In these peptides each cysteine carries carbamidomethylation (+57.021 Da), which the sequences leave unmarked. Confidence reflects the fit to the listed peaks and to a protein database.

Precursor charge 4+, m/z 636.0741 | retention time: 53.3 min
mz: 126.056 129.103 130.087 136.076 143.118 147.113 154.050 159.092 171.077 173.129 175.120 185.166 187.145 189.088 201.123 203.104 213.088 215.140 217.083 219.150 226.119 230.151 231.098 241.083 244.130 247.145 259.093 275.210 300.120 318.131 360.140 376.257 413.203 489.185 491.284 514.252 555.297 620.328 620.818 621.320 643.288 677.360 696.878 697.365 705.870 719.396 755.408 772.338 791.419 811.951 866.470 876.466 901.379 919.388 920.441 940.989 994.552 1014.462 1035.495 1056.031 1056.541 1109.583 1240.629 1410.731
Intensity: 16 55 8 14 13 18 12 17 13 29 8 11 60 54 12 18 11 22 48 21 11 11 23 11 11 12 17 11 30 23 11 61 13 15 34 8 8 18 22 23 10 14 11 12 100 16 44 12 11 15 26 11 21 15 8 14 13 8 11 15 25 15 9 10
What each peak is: {"y1+ +K": 147.113, "y2+ +K": 275.210, "y3+ +T": 376.257, "y4+ +D": 491.284, "y5+ +E": 620.328, "y6+ +V": 719.396, "y7+ +F": 866.470, "y8+ +K": 994.552, "y9+ +N(+0.98)": 1109.583, "y9++": 555.297, "y10+ +M": 1240.629, "y10++": 620.818, "y11++ +L": 677.360, "y12+ +G": 1410.731, "y12++": 705.870, "y13++ +V": 755.408, "y14++ +L": 811.951, "y15++ +E": 876.466, "y16++ +E": 940.989, "y18++ +TE": 1056.031, "b2+ +SE": 217.083, "b3+ +T": 318.131, "b8+": 919.388, "y1-H2O+": 129.103, "y1-NH3+": 130.087, "b3-H2O+": 300.120, "b4-H2O+": 413.203, "b5-H2O+": 514.252, "b7-H2O+": 772.338, "b8-H2O+": 901.379, "b9-H2O+": 1014.462, "a2+": 189.088, "int. TI-CO": 187.145, "int. ET-CO": 203.104, "int. ET-H2O": 213.088, "int. TI": 215.140, "int. FV-CO": 219.150, "int. TK": 230.151, "int. ET": 231.098, "int. EE-H2O": 241.083, "int. N(+0.98)K": 244.130, "int. FV": 247.145, "int. EE": 259.093, "int. TEE": 360.140, "int. TEEE": 489.185, "y10++ isotope": 621.320, "y18++ isotope": 1056.541}
Assignment: SETITEEELVGLMN(+0.98)KFVEDTKK [very strong, 99%]
Modifications: deamidation on N14 | Formula: C110H181N25O41S | Monoisotopic mass: 2540.2568 Da | Bond coverage: 19 of 21 | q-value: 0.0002 | From protein: Carbonyl reductase [NADPH] 1 (CBR1, P16152) | Residues: 160-181 | Species: Homo sapiens

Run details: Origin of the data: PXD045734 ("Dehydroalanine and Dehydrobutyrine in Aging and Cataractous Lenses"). Organism of origin: Homo sapiens. The sample: material: lens fiber cells; extract: urea-insoluble fraction; lens region: inner nucleus. Proteins were proteolysed with trypsin. Which instrument and fragmentation? Q Exactive and HCD.